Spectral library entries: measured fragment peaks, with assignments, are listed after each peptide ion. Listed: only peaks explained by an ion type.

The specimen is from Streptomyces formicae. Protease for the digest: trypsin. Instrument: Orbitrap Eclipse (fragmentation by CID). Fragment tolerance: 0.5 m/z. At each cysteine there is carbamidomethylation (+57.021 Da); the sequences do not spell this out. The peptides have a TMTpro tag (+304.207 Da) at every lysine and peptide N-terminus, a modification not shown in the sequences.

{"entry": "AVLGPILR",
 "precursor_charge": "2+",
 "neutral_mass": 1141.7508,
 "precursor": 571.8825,
 "peak_mz": [175.1, 271.2, 348.3, 376.2, 447.3, 475.3, 481.3, 498.3, 538.4, 555.3, 560.3, 562.9, 588.4, 645.4, 668.4, 767.5, 768.4, 855.5, 968.6, 969.4],
 "y": [18, 14, 15, 69, 7, 81, 14, 40, 14, 43, 8, 53, 69, 92, 65, 76, 8, 84, 100, 7],
 "assignment": ["y1", "y2-NH3", "a1", "b1", "a2", "b2", "y4-NH3", "y4", "y5-NH3", "y5", "a3", "prec-H2O 2+", "b3", "b4", "y6", "y7", "y7 isotope", "b6", "b7", "b7 isotope"]}
P(correct): 99%

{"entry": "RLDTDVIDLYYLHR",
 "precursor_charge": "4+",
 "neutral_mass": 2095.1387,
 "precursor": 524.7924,
 "peak_mz": [175.1, 231.1, 294.7, 312.1, 376.1, 425.3, 426.1, 432.8, 433.3, 502.8, 559.3, 570.2, 588.3, 589.3, 616.9, 641.4, 673.4, 704.3, 751.4, 752.4, 754.9, 818.6, 836.4],
 "y": [3, 9, 12, 10, 16, 28, 8, 31, 10, 21, 9, 9, 48, 14, 100, 11, 75, 4, 17, 4, 42, 13, 11],
 "assignment": ["y1", "b1 2+", "y4 2+", "y2", "y5 2+", "y3", "y3 isotope", "y6 2+", "a1", "b6 2+", "b7 2+", "y4-H2O", "y4", "y4 isotope", "b8 2+", "b13 3+", "b9 2+", "y11 2+", "y5", "y5 isotope", "b10 2+", "y13 2+", "b11 2+"]}
P(correct): 99%

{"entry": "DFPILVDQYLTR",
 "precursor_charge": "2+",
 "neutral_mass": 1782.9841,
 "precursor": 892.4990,
 "peak_mz": [420.2, 539.3, 552.3, 567.3, 662.4, 664.3, 680.4, 777.4, 795.4, 862.5, 883.4, 989.6, 1007.6, 1104.6, 1105.6, 1120.6, 1217.7, 1218.7, 1232.7, 1364.8, 1365.8, 1508.8, 1609.9, 1610.8],
 "y": [58, 7, 5, 33, 7, 5, 89, 22, 14, 5, 10, 14, 17, 93, 7, 5, 73, 11, 6, 100, 17, 4, 6, 3],
 "assignment": ["b1", "a2", "y4", "b2", "y5-H2O", "b3", "y5", "b4 or y6-H2O", "y6", "a5", "prec-H2O 2+", "b6", "y8", "b7", "b7 isotope", "y9", "y10", "y10 isotope", "b8", "y11", "y11 isotope", "b10", "b11", "b11 isotope"]}
P(correct): 99%

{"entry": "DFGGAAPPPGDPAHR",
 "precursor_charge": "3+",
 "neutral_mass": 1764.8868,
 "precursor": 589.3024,
 "peak_mz": [376.7, 412.3, 423.7, 460.7, 472.2, 480.2, 507.7, 681.3, 749.3, 750.5, 752.4, 753.3, 823.4, 824.4, 846.4, 847.5, 943.5, 944.5],
 "y": [11, 9, 3, 2, 100, 3, 4, 6, 3, 1, 10, 3, 66, 15, 12, 3, 15, 6],
 "assignment": ["b5 2+", "b6 2+", "y8 2+", "b7 2+", "y9 2+", "y4", "y10 2+", "b4", "y7", "y7 isotope", "b5", "b5 isotope", "b6", "b6 isotope", "y8", "y8 isotope", "y9", "y9 isotope"]}
P(correct): 99%

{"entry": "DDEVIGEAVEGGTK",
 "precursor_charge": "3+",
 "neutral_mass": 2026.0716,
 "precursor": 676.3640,
 "peak_mz": [451.3, 531.8, 552.4, 567.3, 591.4, 609.4, 616.8, 648.4, 649.5, 664.2, 666.4, 709.8, 763.4, 777.5, 788.9, 795.5, 876.5, 1062.5, 1063.6, 1133.6],
 "y": [52, 25, 21, 100, 20, 38, 100, 53, 16, 23, 47, 16, 13, 26, 47, 18, 30, 24, 6, 17],
 "assignment": ["y1", "b7 2+", "y2", "b8 2+", "y3-H2O", "y3", "b9 2+", "y4-H2O", "y4-H2O isotope", "b3", "y4", "b11 2+", "b4", "y5-H2O", "b13 2+", "y5", "b5", "b7", "b7 isotope", "b8"]}
P(correct): 99%